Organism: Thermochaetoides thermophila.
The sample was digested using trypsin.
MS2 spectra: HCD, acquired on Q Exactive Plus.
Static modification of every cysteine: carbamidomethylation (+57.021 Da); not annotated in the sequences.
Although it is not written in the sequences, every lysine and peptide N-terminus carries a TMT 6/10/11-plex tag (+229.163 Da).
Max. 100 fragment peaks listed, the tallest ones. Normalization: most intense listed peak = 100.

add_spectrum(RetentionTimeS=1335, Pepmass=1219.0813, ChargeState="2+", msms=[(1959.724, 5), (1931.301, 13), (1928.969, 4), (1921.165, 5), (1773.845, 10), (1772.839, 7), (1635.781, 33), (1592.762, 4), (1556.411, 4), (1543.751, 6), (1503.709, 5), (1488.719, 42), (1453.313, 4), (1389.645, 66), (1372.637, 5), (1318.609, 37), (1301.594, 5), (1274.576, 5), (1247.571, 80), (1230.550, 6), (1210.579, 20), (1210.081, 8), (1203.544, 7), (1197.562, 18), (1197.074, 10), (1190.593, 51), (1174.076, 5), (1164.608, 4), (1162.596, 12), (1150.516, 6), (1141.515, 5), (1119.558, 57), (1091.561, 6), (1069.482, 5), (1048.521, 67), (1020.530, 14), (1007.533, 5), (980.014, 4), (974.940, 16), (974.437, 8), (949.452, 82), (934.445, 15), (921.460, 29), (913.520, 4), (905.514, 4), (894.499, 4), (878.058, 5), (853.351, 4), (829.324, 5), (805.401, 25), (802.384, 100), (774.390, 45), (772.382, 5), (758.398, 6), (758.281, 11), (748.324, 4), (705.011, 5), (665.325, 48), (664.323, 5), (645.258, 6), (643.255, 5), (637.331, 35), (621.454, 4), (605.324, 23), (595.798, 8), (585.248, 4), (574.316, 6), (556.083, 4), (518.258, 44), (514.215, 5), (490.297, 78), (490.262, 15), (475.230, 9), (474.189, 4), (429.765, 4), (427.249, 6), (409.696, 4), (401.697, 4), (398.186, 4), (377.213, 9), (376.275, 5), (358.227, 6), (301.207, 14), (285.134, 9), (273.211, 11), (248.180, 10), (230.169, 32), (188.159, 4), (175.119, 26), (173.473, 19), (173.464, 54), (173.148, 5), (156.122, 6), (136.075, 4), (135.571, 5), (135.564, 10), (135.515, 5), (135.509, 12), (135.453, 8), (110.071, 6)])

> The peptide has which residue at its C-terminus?
R, arginine.

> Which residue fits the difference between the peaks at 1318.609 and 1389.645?
Measured gap 71.036 versus residue mass 71.037: a match to alanine (A).

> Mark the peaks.
175.119 [y1 +R], 377.213 [y3 +TT], 490.297 [y4 +I], 605.324 [y5 +D], 805.401 [y7 +AE], 934.445 [y8 +E], 1150.516 [y10 +SE], 1247.571 [y11 +P], 1318.609 [y12 +A], 1389.645 [y13 +A], 1488.719 [y14 +V], 1635.781 [y15 +F], 1772.839 [y16 +H], 301.207 [b1 +A], 358.227 [b2 +G], 518.258 [b3 +C], 665.325 [b4 +F], 802.384 [b5 +H], 949.452 [b6 +F], 1048.521 [b7 +V], 1119.558 [b8 +A], 1190.593 [b9 +A], 1503.709 [b12 +PSE], 974.437 [b16++], 1230.550 [y11-NH3], 273.211 [a1], 490.262 [a3], 637.331 [a4], 774.390 [a5], 921.460 [a6], 1020.530 [a7], 1091.561 [a8], 1162.596 [a9], 1210.081 [precursor-H2O++], 1210.579 [precursor-NH3++], 285.134 [internal-FH], 514.215 [internal-PSEEA], 643.255 [internal-PSEEAE], 110.071 [imm H], 230.169 [whole tag], 974.940 [b16++ isotope], 1773.845 [y16 isotope]

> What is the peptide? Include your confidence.
AGCFHFVAAPSEEAEDITTR (99%)

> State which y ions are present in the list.
y1, y3, y4, y5, y7, y8, y10, y11, y12, y13, y14, y15 and y16.

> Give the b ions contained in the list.
b1, b2, b3, b4, b5, b6, b7, b8, b9, b12 and b16.

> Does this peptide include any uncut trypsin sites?
Missed sites: 0.